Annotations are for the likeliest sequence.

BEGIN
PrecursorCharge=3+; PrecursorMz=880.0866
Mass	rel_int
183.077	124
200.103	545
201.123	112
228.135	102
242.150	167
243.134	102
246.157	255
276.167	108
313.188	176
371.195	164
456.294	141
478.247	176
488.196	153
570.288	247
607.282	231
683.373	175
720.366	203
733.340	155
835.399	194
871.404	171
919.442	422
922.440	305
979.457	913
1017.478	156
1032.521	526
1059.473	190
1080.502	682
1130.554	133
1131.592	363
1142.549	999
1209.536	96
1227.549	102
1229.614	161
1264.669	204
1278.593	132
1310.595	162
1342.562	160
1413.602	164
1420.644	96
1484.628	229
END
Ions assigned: b2 (201.123) | y7 (922.440) | y8 (979.457) | b9 (1017.478) | b10 (1130.554) | y10 (1209.536) | b11 (1229.614) | y11 (1310.595)
Candidate: SLSAQYEHTIVVTDN(+0.98)GC(+57.02)EIMTLR
P(correct): 0.85
Modifications: deamidation on N15 and carbamidomethylation on C17
Monoisotopic mass: 2637.2415 Da
Error: -1.3 ppm
Organism: Enterobacter cloacae
Measured neutral mass: 2637.238 Da
Residues the ladder does not order: S1-L2, S3-T9, D14-N15, C17-R23

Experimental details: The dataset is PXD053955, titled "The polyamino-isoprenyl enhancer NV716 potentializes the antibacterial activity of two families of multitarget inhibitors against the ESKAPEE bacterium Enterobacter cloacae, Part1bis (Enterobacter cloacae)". Sample organism: Enterobacter cloacae. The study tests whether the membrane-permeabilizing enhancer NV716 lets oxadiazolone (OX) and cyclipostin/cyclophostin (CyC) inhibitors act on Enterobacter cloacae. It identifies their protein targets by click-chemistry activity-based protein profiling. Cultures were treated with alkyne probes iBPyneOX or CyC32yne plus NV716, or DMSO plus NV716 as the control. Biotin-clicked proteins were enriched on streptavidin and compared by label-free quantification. Conditions of this sample: strain: ATCC 23355; material: cell lysate; extract: streptavidin enrichment of click-labelled proteins. The protease used was trypsin. Mass spectrometer used: Q Exactive Plus. These are deconvoluted peaks, so an ion of higher charge, the precursor included, can appear at its 1+ m/z.